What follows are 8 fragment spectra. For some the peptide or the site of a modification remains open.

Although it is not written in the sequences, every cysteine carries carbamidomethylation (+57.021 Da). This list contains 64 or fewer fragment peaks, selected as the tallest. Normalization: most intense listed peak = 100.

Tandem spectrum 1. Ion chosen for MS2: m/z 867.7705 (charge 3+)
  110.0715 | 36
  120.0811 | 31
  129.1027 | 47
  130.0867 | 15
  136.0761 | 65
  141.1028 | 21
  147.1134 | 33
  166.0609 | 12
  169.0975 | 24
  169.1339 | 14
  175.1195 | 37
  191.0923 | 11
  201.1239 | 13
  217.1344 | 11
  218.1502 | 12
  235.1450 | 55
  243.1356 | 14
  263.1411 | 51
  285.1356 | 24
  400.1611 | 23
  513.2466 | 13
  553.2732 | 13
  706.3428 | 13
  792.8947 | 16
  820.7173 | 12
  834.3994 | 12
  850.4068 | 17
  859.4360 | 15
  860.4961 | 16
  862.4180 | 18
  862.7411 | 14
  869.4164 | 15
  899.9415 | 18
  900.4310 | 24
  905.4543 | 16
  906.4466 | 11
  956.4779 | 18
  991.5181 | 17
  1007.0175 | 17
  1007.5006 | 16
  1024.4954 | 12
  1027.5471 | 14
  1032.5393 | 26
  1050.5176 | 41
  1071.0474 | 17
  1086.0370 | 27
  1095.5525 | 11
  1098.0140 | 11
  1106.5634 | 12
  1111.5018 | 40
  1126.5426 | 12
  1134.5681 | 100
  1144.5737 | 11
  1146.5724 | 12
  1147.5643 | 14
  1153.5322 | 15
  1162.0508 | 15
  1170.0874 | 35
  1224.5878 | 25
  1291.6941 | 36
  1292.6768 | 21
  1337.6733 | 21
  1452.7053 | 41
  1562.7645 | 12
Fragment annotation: 136.0761 [immonium Y] | 175.1195 [y1] | 235.1450 [a2] | 263.1411 [b2] | 850.4068 [y15++] | 860.4961 [y8] | 899.9415 [y16++] | 956.4779 [y17++] | 1007.0175 [y18++] | 1050.5176 [y19++] | 1086.0370 [y20++] | 1134.5681 [y21++] | 1170.0874 [y22++] | 1337.6733 [y12] | 1562.7645 [y14]
Proposed peptides:
- VYAPASTLVDQPYANEGTVVVTER plus a sodium ion in place of a proton (+21.982 Da), site not determined	0.90

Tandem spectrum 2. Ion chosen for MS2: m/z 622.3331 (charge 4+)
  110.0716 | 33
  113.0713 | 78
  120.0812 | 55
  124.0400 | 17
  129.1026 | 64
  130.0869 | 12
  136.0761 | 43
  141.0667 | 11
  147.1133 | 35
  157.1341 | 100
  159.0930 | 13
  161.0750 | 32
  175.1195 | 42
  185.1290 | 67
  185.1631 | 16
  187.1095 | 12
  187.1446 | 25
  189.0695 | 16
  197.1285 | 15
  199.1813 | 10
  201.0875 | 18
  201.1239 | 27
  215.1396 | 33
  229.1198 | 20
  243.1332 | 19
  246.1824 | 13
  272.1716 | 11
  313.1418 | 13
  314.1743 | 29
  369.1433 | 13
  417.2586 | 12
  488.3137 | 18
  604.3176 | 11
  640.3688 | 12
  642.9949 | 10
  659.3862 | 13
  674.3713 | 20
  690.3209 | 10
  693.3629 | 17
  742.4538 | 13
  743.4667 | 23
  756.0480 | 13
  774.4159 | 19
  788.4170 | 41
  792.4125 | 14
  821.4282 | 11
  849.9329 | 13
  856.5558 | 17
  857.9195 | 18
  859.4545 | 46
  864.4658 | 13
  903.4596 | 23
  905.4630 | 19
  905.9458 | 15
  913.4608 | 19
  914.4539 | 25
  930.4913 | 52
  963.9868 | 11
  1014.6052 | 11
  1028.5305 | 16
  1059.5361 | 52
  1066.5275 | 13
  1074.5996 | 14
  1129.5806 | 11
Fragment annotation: 110.0716 [immonium H] | 136.0761 [immonium Y] | 175.1195 [y1] | 187.1446 [a2] | 197.1285 [b2-H2O] | 215.1396 [b2] | 272.1716 [y2] | 864.4658 [y7] | 1028.5305 [b9-H2O] | 1074.5996 [y9]
Proposed peptides:
- LTM(ox)LELESIHIDPLSYDVKPR picked at isotope +1	0.50

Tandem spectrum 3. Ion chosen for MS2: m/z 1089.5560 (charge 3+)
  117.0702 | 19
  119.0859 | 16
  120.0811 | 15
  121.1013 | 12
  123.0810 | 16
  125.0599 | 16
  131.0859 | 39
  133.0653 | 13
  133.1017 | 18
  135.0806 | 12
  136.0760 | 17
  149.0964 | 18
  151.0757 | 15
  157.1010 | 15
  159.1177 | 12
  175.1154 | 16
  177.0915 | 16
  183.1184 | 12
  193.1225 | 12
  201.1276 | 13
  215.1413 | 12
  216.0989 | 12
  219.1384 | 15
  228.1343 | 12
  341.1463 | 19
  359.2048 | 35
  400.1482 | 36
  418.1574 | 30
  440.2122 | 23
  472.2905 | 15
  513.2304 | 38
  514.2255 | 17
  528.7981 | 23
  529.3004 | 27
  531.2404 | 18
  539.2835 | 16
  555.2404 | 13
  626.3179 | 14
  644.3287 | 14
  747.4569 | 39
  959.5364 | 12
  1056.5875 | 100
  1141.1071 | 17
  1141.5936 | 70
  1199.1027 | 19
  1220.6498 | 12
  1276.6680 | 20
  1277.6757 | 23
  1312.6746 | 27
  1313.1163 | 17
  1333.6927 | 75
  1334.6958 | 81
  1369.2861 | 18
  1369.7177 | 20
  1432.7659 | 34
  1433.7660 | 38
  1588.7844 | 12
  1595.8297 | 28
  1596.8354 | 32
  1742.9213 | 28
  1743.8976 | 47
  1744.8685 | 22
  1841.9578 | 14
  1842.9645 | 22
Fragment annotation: 120.0811 [immonium F] | 136.0760 [immonium Y] | 215.1413 [internal TL] | 216.0989 [internal NT] | 228.1343 [y4-NH3++] | 341.1463 [internal PEN] | 359.2048 [y3] | 400.1482 [b4-H2O] | 418.1574 [b4] | 472.2905 [y4] | 513.2304 [b5-H2O] | 514.2255 [b5-NH3] | 528.7981 [y9++] | 529.3004 [y9++ 13C] | 531.2404 [b5] | 539.2835 [internal PENVV] | 626.3179 [b6-H2O] | 644.3287 [b6] | 747.4569 [y6] | 959.5364 [y8] | 1056.5875 [y9] | 1141.1071 [y20++] | 1276.6680 [y11] | 1277.6757 [y11 13C] | 1333.6927 [y12] | 1334.6958 [y12 13C] | 1432.7659 [y13] | 1433.7660 [y13 13C] | 1595.8297 [y14] | 1596.8354 [y14 13C] | 1742.9213 [y15] | 1841.9578 [y16] | 1842.9645 [y16 13C]
Proposed peptides:
- N(deam)SNTLLNLDPENVVFYVGGYPPDFKLPSR	0.55
- NSN(deam)TLLNLDPENVVFYVGGYPPDFKLPSR	0.40
The site of the modification is ambiguous.

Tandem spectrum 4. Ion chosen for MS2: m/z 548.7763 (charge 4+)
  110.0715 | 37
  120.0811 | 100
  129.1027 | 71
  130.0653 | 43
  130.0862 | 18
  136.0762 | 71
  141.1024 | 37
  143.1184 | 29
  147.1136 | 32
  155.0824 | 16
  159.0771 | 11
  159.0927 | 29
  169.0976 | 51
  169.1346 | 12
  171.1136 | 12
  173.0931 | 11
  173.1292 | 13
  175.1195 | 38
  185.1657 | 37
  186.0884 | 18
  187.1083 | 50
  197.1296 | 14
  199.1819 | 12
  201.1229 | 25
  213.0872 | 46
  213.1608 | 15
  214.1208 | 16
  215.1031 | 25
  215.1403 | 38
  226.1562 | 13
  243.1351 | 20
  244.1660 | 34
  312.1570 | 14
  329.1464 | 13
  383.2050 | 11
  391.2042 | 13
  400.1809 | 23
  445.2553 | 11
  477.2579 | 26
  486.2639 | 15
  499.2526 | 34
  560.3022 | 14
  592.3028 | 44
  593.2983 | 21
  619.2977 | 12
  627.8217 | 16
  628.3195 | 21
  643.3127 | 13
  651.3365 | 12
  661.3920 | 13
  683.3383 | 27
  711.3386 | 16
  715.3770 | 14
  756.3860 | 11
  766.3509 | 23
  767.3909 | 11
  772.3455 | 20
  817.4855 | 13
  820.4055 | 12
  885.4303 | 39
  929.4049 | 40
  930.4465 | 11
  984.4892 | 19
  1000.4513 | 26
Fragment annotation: 110.0715 [immonium H] | 129.1027 [y1-H2O] | 130.0862 [y1-NH3] | 147.1136 [y1] | 159.0927 [immonium W] | 187.1083 [a2] | 215.1031 [b2] | 226.1562 [y2-H2O] | 244.1660 [y2] | 312.1570 [internal PDV] | 329.1464 [internal DVN] | 391.2042 [y3] | 486.2639 [y7++] | 499.2526 [b5] | 560.3022 [y9-CH4SO++] | 592.3028 [y9++] | 627.8217 [y10++] | 628.3195 [y10++ 13C] | 683.3383 [y11-NH3++] | 711.3386 [b7] | 772.3455 [b14-NH3++]
Proposed peptides:
- VDVNAPDVQAPDW(ox)HLKM(ox)PK	0.65
- VDVNAPDVQAPDWH(ox)LKM(ox)PK	0.05
The site of the modification is ambiguous.

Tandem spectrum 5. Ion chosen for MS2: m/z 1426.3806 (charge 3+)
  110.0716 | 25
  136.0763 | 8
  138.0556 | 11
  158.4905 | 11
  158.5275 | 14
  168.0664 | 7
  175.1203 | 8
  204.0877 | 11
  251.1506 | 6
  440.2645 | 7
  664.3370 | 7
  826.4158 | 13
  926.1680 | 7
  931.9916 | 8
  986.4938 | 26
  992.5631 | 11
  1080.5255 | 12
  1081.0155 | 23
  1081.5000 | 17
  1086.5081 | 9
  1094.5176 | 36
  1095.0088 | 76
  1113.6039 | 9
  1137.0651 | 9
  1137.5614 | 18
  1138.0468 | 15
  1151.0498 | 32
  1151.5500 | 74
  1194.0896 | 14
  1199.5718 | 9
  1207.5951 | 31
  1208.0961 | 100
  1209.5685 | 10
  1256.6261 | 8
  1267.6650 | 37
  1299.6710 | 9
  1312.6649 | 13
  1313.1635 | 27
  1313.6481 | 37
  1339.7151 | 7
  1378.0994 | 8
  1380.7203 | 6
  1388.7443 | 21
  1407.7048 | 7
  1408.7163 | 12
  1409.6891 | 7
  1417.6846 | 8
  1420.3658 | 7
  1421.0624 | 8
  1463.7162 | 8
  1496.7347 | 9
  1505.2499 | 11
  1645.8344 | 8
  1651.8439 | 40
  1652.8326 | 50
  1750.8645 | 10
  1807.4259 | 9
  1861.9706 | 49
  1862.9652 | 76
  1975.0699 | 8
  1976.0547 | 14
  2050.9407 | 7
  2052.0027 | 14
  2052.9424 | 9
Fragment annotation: 110.0716 [immonium H] | 136.0763 [immonium Y] | 175.1203 [y1] | 664.3370 [b6] | 826.4158 [y15++] | 986.4938 [y8] | 1094.5176 [b19++] | 1151.0498 [b20++] | 1151.5500 [b20++ 13C] | 1207.5951 [b21++] | 1208.0961 [b21++ 13C] | 1267.6650 [y11] | 1312.6649 [b23++] | 1313.1635 [b23++ 13C] | 1408.7163 [y13-NH3] | 1651.8439 [y15] | 1861.9706 [y17] | 1862.9652 [y33++] | 1975.0699 [y18] | 2050.9407 [b18]
Proposed peptides:
- TSYAQLLEECPRDETSGLHLLPLPESAPALPTEEQVQR picked at isotope +2	0.80
- TSYAQ(deam)LLEECPRDETSGLHLLPLPESAPALPTEEQVQR picked at isotope +1	0.05
A deamidated peptide is hard to tell from a heavier isotope of the unmodified one.

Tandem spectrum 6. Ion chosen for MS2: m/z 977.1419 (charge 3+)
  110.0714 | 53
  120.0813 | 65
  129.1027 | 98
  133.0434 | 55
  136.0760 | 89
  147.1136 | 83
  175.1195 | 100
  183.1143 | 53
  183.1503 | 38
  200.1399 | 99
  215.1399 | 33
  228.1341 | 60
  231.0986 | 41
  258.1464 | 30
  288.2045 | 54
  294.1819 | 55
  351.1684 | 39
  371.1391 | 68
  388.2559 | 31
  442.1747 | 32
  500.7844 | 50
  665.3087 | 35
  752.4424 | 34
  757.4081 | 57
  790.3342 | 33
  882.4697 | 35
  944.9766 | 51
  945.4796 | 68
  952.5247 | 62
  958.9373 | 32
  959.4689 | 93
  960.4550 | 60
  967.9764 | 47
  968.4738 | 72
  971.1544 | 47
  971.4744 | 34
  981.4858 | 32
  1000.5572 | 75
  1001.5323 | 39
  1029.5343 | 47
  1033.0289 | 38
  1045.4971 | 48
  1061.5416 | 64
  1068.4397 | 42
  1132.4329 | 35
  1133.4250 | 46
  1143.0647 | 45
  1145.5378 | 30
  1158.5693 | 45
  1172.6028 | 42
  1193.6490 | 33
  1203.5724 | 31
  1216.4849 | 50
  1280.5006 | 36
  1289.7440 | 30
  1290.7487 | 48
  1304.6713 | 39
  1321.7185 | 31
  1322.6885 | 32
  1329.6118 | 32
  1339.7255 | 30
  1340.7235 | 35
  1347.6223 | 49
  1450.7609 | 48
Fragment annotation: 110.0714 [immonium H] | 129.1027 [y1-H2O] | 133.0434 [immonium C(cam)] | 136.0760 [immonium Y] | 147.1136 [y1] | 200.1399 [a2] | 228.1341 [b2] | 258.1464 [y2-NH3] | 371.1391 [b3-NH3] | 388.2559 [y3] | 442.1747 [b4-NH3] | 752.4424 [y6] | 790.3342 [b7-NH3] | 882.4697 [y15++] | 952.5247 [y8] | 967.9764 [y17-NH3++] | 968.4738 [y17-NH3++ 13C] | 1033.0289 [y18++] | 1061.5416 [y19++] | 1143.0647 [y20++] | 1193.6490 [y10] | 1304.6713 [y11-NH3] | 1321.7185 [y11] | 1450.7609 [y12]
Proposed peptides:
- QVCAGQYGP(ox)GMAELEQQIAEHNILQK picked at isotope +1	0.50
- QVCAGQYGPGM(ox)AELEQQIAEHNILQK picked at isotope +1	0.40
The site of the modification is ambiguous.

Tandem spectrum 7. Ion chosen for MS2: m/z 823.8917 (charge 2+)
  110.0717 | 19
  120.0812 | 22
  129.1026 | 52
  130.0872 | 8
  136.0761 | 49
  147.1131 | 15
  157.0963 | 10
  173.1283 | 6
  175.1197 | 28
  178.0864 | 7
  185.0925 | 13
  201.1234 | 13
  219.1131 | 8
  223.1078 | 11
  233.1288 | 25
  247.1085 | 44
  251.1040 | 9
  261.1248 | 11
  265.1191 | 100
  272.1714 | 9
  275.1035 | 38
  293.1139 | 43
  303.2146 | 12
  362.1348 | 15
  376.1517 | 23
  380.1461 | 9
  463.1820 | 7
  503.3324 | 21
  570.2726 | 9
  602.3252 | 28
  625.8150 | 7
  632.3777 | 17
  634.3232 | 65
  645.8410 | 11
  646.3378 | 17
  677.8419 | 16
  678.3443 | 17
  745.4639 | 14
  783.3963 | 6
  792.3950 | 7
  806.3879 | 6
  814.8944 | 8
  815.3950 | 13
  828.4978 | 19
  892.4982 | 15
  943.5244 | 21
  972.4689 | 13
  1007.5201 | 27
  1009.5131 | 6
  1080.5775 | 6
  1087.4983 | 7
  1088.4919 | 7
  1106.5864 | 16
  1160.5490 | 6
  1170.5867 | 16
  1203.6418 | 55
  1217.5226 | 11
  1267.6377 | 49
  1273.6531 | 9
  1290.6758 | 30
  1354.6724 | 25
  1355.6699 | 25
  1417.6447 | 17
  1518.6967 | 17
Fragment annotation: 129.1026 [y1-H2O] | 130.0872 [y1-NH3] | 136.0761 [immonium Y] | 147.1131 [y1] | 157.0963 [internal SP-CO] | 173.1283 [internal SI-CO] | 185.0925 [internal SP] | 201.1234 [internal SI] | 223.1078 [internal YS-CO] | 233.1288 [internal PY-CO] | 251.1040 [internal YS] | 261.1248 [internal PY] | 265.1191 [a2] | 275.1035 [b2-H2O] | 293.1139 [b2] | 303.2146 [y2] | 362.1348 [b3-H2O] | 376.1517 [internal PYD] | 380.1461 [b3] | 463.1820 [internal SPYD] | 503.3324 [y4] | 602.3252 [y10-CH4SO++] | 625.8150 [y10-NH3++] | 632.3777 [y5] | 634.3232 [y10++] | 645.8410 [y11-CH4SO++] | 646.3378 [y11-CH4SO++ 13C] | 677.8419 [y11++] | 678.3443 [y11++ 13C] | 745.4639 [y6] | 814.8944 [precursor-H2O++] | 815.3950 [precursor-H2O++ 13C] | 828.4978 [y7-CH4SO] | 892.4982 [y7] | 943.5244 [y8-CH4SO] | 1007.5201 [y8] | 1106.5864 [y9-CH4SO] | 1170.5867 [y9] | 1203.6418 [y10-CH4SO] | 1267.6377 [y10] | 1290.6758 [y11-CH4SO] | 1354.6724 [y11] | 1355.6699 [y11 13C]
Proposed peptides:
- (ac)-SYSPYDM(ox)LESIRK	0.85

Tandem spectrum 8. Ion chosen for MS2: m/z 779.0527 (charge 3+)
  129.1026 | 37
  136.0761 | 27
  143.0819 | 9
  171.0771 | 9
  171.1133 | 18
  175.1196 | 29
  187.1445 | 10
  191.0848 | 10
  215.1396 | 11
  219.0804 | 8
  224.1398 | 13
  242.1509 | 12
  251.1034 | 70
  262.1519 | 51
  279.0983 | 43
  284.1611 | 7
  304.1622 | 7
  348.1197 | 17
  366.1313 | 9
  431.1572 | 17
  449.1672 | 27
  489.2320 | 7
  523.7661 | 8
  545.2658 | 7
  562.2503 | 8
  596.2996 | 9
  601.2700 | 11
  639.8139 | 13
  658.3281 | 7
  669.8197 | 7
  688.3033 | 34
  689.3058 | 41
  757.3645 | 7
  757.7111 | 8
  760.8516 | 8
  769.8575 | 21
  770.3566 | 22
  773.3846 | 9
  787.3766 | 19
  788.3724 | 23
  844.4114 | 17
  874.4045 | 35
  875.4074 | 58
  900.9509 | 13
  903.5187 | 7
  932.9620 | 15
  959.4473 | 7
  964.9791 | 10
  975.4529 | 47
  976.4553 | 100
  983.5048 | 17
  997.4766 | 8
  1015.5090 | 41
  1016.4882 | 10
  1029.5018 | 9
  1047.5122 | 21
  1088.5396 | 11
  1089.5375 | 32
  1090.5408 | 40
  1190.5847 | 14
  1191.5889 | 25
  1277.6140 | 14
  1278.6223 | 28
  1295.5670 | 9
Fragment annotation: -
Proposed peptides: no peptide assigned

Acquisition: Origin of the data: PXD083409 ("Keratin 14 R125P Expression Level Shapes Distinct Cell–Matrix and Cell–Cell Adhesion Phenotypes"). Sample species: Homo sapiens. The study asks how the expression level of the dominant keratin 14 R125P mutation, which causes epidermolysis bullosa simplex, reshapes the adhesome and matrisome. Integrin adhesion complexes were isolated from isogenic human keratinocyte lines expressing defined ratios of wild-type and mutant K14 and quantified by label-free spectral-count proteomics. Sample details: material: integrin adhesion complexes from keratinocytes; time: 72 h culture; extract: DTBP-crosslinked integrin adhesion complex isolation, in-gel trypsin digestion. Proteins were subjected to digestion with trypsin. Measured on Q Exactive HF.